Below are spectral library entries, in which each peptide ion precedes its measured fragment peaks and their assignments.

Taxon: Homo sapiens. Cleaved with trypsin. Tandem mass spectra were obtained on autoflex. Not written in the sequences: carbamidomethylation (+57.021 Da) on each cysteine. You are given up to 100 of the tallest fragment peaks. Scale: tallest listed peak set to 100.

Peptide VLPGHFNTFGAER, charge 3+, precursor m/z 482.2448
195.108 12
235.372 6
264.142 20
292.142 12 int. PGH
301.116 43
303.967 12
346.168 11
358.140 10
359.183 14
361.189 12
387.189 20
413.204 13
432.217 100 y4
437.108 16
439.208 11 int. PGHF
448.194 14
450.207 16
468.229 18
474.246 10
477.933 20
502.247 23
516.263 13
536.232 18
537.223 16
539.749 26
539.760 17 y9 2+
540.211 9
540.240 8
541.293 8
542.229 10
549.753 14
559.753 14 y10-NH3 2+
563.259 12
568.769 14
572.813 17
573.592 19
575.244 9
577.297 11
579.288 11 y5
581.280 9
581.310 12
593.277 19
594.784 11
600.276 21
608.234 18
610.321 19
614.252 7
616.787 64 y11 2+
616.929 6
618.306 20
618.922 5
621.310 13
621.338 9
623.239 10
629.335 8
631.378 5
633.267 11
637.271 19
645.297 12
651.850 17
654.289 10
659.850 17
662.333 12 y6-H2O
673.336 20 y12 2+
680.328 28 y6
694.356 11
702.344 11
724.317 10
750.341 9
754.430 14
760.296 9
761.327 12
770.400 6
775.356 8
777.347 11 y7-NH3
779.086 10
783.350 7
794.382 51 y7
795.401 14
802.353 16
806.349 9
841.364 10
844.506 12
862.393 7
866.457 11 b8
880.351 12
881.554 9
887.405 14
891.390 10
917.504 14
923.424 11 y8-H2O
941.422 10
941.449 50 y8
942.424 11
943.458 31
1014.336 6
1028.443 7
1043.489 10
1135.520 7 y10
1155.565 6
Conf.: firm

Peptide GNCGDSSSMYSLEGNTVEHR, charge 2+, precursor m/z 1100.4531
280.102 19
333.082 15
334.093 19
355.104 10
430.104 17
441.218 15 y3
486.177 13
491.171 9
504.157 21 b5
506.150 22
529.139 14
540.280 11 y4
573.168 11 b6-H2O
574.151 10 b6-NH3
592.178 18
598.171 9
616.193 11
641.336 57 y5
654.201 14
660.190 19
665.284 13
678.196 12
685.203 14
711.248 20
725.226 21
729.229 16
738.272 8
747.237 13 b8-H2O
748.259 19
755.371 10 y6
756.386 17
762.856 17
781.209 11
804.451 12
812.398 100 y7
813.389 13
827.360 19
848.867 17
848.886 16 y15 2+
849.372 26
849.424 13
852.622 9
860.254 9
860.268 10
861.231 13
880.426 10
885.620 9
896.293 18 b9
897.278 9
897.897 12 y16-NH3 2+
906.389 19 y16 2+
916.343 10
935.902 18
941.449 28 y8
941.466 8
958.299 18
997.536 21
1014.914 12 y18 2+
1014.939 16
1033.352 8
1033.428 16
1045.263 8
1046.498 13
1054.347 10
1055.505 9
1058.521 10
1059.358 14 b10
1079.224 16
1089.386 11
1089.412 15
1091.417 11
1091.433 13 precursor-H2O 2+
1091.939 68 precursor-NH3 2+
1092.418 22
1094.437 19
1102.432 18
1102.557 42
1102.977 12
1103.158 15
1103.213 10
1103.868 12
1103.883 8
1104.114 11
1105.593 9
1106.627 8
1107.027 12
1110.051 10
1113.002 9
1124.521 8 y10-NH3
1142.586 10
1146.349 15
1150.396 9
1179.565 9
1260.472 25
1304.646 13 y11
1305.654 15 y11 13C
1355.448 10
1471.518 8
1522.670 10 y13
1610.728 10
Conf.: firm

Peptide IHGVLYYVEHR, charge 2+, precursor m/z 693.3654
185.163 6
234.122 7
251.149 25 b2
270.173 5
295.148 4 y2-NH3
308.164 17
312.172 6
312.180 4 y2
344.189 4
371.218 4
379.245 12 a4
380.242 5
407.188 5
407.242 32 b4
423.202 5
428.218 6
441.211 4
441.221 4 y3
450.197 8
450.207 6
492.284 3
497.284 7
497.752 6
500.223 4
521.322 3
523.266 4 y4-NH3
525.278 5
526.291 4
540.289 17 y4
544.320 7
550.775 6
556.328 4
568.299 4 y9 2+
570.298 5
588.812 5
596.305 6
607.355 4
607.810 7
613.322 4
616.318 6
627.820 12 y10-H2O 2+
628.306 13
636.828 100 y10 2+
636.901 4
637.211 4
637.566 4
638.315 7
641.807 7
641.819 5
642.323 5
648.339 4
655.389 7 a6
668.310 8
670.347 5
675.841 9
676.357 7
683.388 14 b6
683.412 4
684.138 4
684.361 10 precursor-H2O 2+
684.846 11
703.350 31 y5
704.341 7
704.386 5
713.337 7
715.272 5
730.389 6
762.407 4
782.453 3
796.741 8
797.369 4
797.388 8
808.335 5
847.452 4
865.440 6
866.416 58 y6
881.540 4
893.487 4
909.483 4
910.440 6
910.454 5
940.483 6
958.445 4
961.476 16
962.463 5
963.488 8
979.498 76 y7
996.532 4
1011.504 13
1066.538 3
1078.571 23 y8
1079.587 6
1082.554 3
1098.522 4
1118.553 9
1135.547 5
1135.591 94 y9
1136.642 5
1234.382 4
1272.648 4 y10
Conf.: firm